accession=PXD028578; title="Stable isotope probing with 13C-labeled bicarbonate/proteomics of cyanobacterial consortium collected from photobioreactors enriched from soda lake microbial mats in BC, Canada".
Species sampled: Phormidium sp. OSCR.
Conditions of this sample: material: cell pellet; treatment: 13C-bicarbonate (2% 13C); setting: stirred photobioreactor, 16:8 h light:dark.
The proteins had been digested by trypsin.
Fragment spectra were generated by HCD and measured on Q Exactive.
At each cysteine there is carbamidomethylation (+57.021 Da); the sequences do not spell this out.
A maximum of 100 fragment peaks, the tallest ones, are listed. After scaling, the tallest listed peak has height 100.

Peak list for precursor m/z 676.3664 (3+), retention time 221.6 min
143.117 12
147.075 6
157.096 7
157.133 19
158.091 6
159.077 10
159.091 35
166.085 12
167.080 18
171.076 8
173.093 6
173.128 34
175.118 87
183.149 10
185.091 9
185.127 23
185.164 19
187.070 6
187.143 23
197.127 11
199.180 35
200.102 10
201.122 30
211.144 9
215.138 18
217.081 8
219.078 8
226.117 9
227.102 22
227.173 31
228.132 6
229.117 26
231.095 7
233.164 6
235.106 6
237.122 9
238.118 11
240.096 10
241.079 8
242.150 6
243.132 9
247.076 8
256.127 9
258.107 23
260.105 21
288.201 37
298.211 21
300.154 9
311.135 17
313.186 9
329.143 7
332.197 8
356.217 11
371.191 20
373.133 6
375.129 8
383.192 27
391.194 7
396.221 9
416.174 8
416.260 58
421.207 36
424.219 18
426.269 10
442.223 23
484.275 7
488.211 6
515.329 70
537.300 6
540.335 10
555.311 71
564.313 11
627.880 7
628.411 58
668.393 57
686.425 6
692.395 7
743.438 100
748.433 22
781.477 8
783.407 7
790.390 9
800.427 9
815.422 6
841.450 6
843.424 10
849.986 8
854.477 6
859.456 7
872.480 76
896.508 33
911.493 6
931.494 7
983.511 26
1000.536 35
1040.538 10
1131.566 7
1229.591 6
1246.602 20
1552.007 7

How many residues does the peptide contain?
17 residues.

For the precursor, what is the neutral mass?
The neutral mass is 2026.077 Da, from (m/z − 1.00728) × 3.

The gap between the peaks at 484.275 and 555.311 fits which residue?
Gap: 71.036 | Match: alanine (A) | Residue mass: 71.037

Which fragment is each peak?
743.44 is y6, 175.12 is y1, 872.48 is y7, 555.31 is b5, 515.33 is y4, 416.26 is y3, 628.41 is y5, 668.39 is b6, 288.20 is y2, 1000.54 is y8, 199.18 is a2, 896.51 is b8, 227.17 is b2, 201.12 is int. ID-CO, 229.12 is int. ID, 983.51 is y8-NH3, 258.11 is int. EQ, 185.13 is int. AI, 298.21 is int. AII, 260.11 is int. MQ, 371.19 is int. LEQ, 1246.60 is y10, 157.13 is int. AI-CO, 215.14 is int. LE-CO, 311.14 is int. EQA-H2O, 356.22 is b3, 200.10 is int. QA, 240.10 is int. EQ-H2O, 426.27 is int. QAII, 243.13 is int. LE, 313.19 is int. QAI, 219.08 is int. DM-CO, 781.48 is b7, 375.13 is int. DMQ, 247.08 is int. DM, 1131.57 is y9, 484.28 is b4, 329.14 is int. EQA, 158.09 is y1-NH3, 228.13 is int. VQ, 1229.59 is y10-NH3, 854.48 is y7-H2O, 242.15 is int. QL, 373.13 is int. QED, 537.30 is b5-H2O

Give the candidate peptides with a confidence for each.
- ILEQAIIDMQEDLVQLR	secure, 99%

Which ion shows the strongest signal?
m/z 743.438 = y6; the last 6 residues (DLVQLR), charge 1+.

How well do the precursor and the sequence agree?
The m/z should be 676.3662 in theory, so the error is +0.2 ppm.

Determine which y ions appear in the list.
y1, y2, y3, y4, y5, y6, y7, y8, y9 and y10.